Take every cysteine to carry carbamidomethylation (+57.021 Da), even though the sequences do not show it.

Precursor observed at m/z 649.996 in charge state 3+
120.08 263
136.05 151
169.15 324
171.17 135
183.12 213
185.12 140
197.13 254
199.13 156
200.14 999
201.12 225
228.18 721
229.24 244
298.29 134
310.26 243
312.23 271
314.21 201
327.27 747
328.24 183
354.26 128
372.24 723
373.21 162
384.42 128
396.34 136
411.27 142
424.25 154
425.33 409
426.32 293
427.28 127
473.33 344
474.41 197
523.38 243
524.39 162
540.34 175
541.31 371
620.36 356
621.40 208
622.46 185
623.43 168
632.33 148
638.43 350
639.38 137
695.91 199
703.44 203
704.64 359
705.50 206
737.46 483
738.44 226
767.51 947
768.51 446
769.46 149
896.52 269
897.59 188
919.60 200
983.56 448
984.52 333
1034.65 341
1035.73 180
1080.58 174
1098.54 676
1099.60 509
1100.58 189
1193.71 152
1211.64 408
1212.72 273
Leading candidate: NLVVDPVLDSEFM[Oxidation]TPQK (confidence 0.99)
Elemental formula: C86H138N20O29S; Monoisotopic mass: 1946.9659 Da; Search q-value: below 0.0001; Protein's organism: Toxoplasma gondii
Peak labels:
immonium F: 120.08
a2+: 200.14
b2+: 228.18
b3-NH3+: 310.26
b3+: 327.27
y3-H2O+: 354.26
y3+: 372.24
y3+ iso1: 373.21
y6++: 384.42
y4+: 473.33
b5-H2O+: 523.38
b5+: 541.31
y5+: 620.36
b6+: 638.43
b6+ iso1: 639.38
y12++: 704.64
b7+: 737.46
y6+: 767.51
y6+ iso1: 768.51
y7+: 896.52
y7+ iso1: 897.59
y8+: 983.56
y8+ iso1: 984.52
b10-H2O+: 1034.65
b10-H2O+ iso1: 1035.73
y9+: 1098.54
y9+ iso1: 1099.60
y10+: 1211.64
y10+ iso1: 1212.72

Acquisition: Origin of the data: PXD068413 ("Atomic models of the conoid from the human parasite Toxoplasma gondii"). The specimen is from Toxoplasma gondii. The digest was prepared with trypsin. Spectra were acquired on Orbitrap Eclipse. Expect fragment mass errors of up to 0.5 m/z.